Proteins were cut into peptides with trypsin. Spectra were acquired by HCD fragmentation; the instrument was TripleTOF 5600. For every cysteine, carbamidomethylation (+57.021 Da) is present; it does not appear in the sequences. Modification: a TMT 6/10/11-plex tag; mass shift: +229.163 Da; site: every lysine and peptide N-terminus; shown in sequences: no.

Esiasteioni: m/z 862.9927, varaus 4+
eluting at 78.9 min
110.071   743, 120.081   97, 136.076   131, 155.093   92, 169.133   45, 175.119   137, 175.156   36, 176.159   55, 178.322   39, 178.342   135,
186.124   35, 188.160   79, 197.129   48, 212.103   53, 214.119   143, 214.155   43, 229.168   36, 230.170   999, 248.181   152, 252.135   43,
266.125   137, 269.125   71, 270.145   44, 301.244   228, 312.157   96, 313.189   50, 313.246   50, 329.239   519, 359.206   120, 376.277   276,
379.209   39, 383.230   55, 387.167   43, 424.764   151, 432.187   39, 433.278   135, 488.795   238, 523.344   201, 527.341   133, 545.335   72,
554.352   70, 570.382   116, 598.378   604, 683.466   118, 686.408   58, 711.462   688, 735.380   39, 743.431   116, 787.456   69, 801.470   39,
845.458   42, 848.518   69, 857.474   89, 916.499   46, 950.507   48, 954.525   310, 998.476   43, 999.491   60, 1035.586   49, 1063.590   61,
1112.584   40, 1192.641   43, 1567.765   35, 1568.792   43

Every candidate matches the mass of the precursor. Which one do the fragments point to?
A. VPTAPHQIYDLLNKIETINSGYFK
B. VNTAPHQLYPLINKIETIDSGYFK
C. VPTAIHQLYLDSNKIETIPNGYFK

Option C. The b and y ions that match come to 7 for A, 5 for B and 14 for C.

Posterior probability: 0.99
Fragment annotation: 376.277 -> y1 | 523.344 -> y2 | 686.408 -> y3 | 743.431 -> y4 | 857.474 -> y5 | 954.525 -> y6 | 329.239 -> b1 | 527.341 -> b3 | 598.378 -> b4 | 711.462 -> b5 | 848.518 -> b6 | 424.764 -> b6++ | 488.795 -> b7++ | 545.335 -> b8++ | 301.244 -> a1 | 570.382 -> a4 | 683.466 -> a5 | 212.103 -> PN internal | 252.135 -> PTA-H2O internal | 266.125 -> HQ internal | 269.125 -> PNG internal | 270.145 -> PTA internal | 379.209 -> IHQ internal | 383.230 -> PTAI internal | 432.187 -> PNGY internal | 110.071 -> Imm-H | 120.081 -> Imm-F | 136.076 -> Imm-Y | 230.170 -> whole tag